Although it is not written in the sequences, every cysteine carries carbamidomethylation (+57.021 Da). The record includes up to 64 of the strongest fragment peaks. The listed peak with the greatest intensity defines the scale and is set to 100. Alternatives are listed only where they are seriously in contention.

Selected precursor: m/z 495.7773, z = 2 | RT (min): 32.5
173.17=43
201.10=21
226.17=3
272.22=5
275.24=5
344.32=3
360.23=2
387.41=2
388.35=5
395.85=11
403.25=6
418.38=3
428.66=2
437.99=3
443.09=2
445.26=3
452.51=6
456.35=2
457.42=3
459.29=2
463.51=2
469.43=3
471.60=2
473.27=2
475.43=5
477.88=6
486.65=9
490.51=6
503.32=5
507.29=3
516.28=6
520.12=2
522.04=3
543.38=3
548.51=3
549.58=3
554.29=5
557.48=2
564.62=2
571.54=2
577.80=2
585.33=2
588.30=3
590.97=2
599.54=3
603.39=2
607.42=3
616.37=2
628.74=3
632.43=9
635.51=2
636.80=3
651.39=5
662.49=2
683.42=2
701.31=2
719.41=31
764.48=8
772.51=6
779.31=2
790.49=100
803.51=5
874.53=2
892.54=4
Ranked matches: {"SLASEDIKK": 0.99}
Modified residues: none
Chemical formula: C42H75N11O16
Precursor error: +0.7 ppm
Intensity explained: 62%
Bond coverage: 6 of 8
Source protein: Titin (TTN, A0ABM5EUM0)
Residues: 34930-34938
Species: Pogona vitticeps
Measured neutral mass: 989.540 Da
Order not fixed by the main ion series: S1-L2
Explained peaks: a2 = 173.17; b2 = 201.10; b3 = 272.22; y2 = 275.24; y3 = 388.35; y7++ = 395.85; prec-H2O++ = 486.65; y4 = 503.32; b6-H2O = 585.33; b6 = 603.39; y5 = 632.43; y6 = 719.41; y7-H2O = 772.51; y7 = 790.49

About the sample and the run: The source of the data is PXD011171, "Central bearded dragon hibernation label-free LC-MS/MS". This sample is of Pogona vitticeps origin. Proteins were cut into peptides with trypsin. Data were collected on Orbitrap Fusion Lumos. Expect fragment mass errors of up to 0.5 m/z.